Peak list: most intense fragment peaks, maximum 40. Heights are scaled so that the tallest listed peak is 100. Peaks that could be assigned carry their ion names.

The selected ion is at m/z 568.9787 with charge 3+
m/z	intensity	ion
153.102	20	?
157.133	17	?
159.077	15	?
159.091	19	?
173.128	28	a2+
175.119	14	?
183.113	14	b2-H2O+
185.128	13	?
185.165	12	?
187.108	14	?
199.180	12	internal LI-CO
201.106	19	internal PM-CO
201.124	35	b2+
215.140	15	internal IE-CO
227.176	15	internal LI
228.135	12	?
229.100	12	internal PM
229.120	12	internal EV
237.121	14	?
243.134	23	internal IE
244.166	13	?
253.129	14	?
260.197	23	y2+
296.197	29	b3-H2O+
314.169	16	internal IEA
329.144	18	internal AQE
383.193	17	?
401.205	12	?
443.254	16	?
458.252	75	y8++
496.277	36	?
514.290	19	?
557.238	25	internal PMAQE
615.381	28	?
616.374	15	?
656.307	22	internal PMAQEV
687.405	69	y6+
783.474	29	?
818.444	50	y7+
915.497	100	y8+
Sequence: ISLIEAYPMAQEVLK
Certainty: 0.90
Modifications: none
Calculated mass: 1703.9168 Da
Mass error: -1.5 ppm
Bond coverage: 5 of 14
Protein: DNA-directed DNA polymerase (dpbF, O67416)
Residues: 158-172
Measured neutral mass: 1703.914 Da

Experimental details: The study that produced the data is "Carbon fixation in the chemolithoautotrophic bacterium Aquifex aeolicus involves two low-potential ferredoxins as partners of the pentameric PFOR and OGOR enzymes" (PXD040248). The sample derives from Aquifex aeolicus. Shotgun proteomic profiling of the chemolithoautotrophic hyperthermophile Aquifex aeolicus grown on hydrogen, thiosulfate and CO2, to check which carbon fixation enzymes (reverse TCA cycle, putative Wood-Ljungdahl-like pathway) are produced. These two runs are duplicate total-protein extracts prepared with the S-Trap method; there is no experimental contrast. Conditions of this sample: strain: VF5; material: cells; medium: SME mineral medium with thiosulfate under H2/CO2; time: late exponential phase; extract: total protein extract (5% SDS), S-Trap digestion. Enzyme: trypsin. Acquisition: HCD on Q Exactive.